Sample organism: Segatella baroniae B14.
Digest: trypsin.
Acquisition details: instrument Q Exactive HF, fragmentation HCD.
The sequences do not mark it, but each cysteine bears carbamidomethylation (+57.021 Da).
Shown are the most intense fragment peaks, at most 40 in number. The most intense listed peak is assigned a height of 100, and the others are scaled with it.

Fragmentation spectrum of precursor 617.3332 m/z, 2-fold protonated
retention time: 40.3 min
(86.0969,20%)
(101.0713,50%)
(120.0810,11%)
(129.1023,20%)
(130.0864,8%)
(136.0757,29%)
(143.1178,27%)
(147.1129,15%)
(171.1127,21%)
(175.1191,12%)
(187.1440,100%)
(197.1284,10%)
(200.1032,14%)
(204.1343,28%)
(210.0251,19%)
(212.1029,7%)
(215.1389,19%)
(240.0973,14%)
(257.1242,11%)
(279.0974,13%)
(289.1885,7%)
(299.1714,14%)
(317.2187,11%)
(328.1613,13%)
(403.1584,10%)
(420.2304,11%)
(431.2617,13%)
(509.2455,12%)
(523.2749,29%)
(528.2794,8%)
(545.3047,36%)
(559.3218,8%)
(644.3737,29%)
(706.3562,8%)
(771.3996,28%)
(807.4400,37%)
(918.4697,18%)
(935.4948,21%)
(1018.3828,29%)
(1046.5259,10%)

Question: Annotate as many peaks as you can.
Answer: 147.1129: y1 | 204.1343: y2 | 317.2187: y3 | 431.2617: y4 | 545.3047: y5 | 644.3737: y6 | 807.4400: y7 | 935.4948: y8 | 171.1127: b2 | 299.1714: b3 | 129.1023: y1-H2O | 130.0864: y1-NH3 | 528.2794: y5-NH3 | 918.4697: y8-NH3 | 1046.5259: y9-NH3 | 143.1178: a2 | 200.1032: int AQ | 257.1242: int QQ | 328.1613: int AQQ | 86.0969: immonium L/I | 101.0713: immonium Q | 136.0757: immonium Y

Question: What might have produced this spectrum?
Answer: VAQQYVNNIGK, 99%